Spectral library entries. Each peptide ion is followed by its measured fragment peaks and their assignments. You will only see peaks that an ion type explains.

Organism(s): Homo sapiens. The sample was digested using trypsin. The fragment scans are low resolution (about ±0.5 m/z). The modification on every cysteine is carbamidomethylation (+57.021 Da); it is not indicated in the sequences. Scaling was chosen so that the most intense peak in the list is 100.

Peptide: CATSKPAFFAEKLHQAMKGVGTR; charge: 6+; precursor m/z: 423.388
175.1 64 y1
204.1 36 a2
232.1 30 b2
333.2 48 y3 or b3
415.3 30 y4-NH3
432.3 25 y4
474.3 100 y9++
489.4 81 y5
490.4 30 y5 M+1
617.5 44 y6
Confidence: very strong

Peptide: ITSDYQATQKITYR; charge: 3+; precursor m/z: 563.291
136.1 76 Imm-Y
157.1 15 y1-H2O
175.1 50 y1
187.1 100 a2
215.1 41 b2
439.2 30 y3
490.8 17 y8++
552.3 24 y4
554.8 79 y9++
636.3 32 y10++
680.3 16 y5
693.8 25 y11++
737.3 59 y12++
788.3 55 y13++
909.5 28 y7
980.5 55 y8
981.4 20 y8 M+1
Confidence: very strong